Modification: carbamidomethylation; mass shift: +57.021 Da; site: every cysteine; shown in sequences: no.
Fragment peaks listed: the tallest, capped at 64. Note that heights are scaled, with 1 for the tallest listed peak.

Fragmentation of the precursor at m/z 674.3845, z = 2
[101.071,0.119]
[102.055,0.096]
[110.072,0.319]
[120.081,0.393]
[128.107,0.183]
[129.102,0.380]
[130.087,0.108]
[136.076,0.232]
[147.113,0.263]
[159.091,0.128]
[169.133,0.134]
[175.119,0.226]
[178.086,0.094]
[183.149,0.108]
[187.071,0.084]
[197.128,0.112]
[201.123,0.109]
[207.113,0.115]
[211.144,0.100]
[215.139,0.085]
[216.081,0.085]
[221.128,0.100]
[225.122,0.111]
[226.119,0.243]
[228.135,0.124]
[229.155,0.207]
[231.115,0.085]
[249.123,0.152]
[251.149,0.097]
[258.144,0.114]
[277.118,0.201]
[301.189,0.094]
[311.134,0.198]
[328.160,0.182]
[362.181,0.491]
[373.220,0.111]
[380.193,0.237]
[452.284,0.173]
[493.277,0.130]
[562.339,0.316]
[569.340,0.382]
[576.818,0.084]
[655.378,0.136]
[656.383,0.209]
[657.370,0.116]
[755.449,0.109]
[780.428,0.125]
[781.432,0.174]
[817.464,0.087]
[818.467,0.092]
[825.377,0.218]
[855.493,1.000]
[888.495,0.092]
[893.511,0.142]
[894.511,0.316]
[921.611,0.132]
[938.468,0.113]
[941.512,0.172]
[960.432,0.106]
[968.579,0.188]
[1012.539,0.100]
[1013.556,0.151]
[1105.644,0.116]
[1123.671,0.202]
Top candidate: [Acetyl]-ISHLPLVEELR
Probability correct: 25%
Peak identities: 175.119 = y1; 855.493 = y7; 968.579 = y8; 1105.644 = y9; 380.193 = b3; 493.277 = b4; 225.122 = b2-H2O; 362.181 = b3-H2O; 128.107 = a1; 215.139 = a2; 102.055 = E immonium; 110.072 = H immonium

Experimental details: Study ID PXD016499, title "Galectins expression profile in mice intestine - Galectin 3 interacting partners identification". Biological source: Mus musculus. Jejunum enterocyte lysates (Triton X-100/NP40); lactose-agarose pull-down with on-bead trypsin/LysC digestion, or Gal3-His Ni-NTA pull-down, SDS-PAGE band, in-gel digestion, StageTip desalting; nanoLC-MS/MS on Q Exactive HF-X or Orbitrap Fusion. The sample: strain: C57BL/6; material: jejunum enterocytes. Enzyme: trypsin. The fragments were produced by HCD.